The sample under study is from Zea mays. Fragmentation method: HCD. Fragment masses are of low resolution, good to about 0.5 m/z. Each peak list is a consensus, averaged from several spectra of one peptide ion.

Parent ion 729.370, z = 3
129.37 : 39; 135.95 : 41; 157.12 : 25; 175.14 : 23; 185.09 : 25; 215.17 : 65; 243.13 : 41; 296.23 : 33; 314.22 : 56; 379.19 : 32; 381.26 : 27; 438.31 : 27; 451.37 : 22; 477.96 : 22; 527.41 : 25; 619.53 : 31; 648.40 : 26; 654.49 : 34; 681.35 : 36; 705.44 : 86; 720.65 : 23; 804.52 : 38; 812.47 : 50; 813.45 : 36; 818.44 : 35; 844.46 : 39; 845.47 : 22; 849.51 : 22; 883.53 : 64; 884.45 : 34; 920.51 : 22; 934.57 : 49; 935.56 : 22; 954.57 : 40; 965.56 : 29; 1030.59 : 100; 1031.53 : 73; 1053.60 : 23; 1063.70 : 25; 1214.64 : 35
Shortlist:
1. RWLGALQEVEAEVGGSGGSQR | 90%
Formula: C92H148N30O32; Calculated monoisotopic mass: 2185.0876 Da; Intensity explained: 30%; Residues whose order the peaks leave open: R1-Q7, E10-E12, S16-Q20
Fragment annotation: {"a1": 129.37, "y1-H2O": 157.12, "y1": 175.14, "y6^2+": 296.23, "b3-H2O": 438.31, "b8^2+": 477.96, "b9^2+": 527.41, "y7": 648.40, "y14^2+": 681.35, "y8": 705.44, "y9": 804.52, "b8": 954.57, "b9": 1053.60}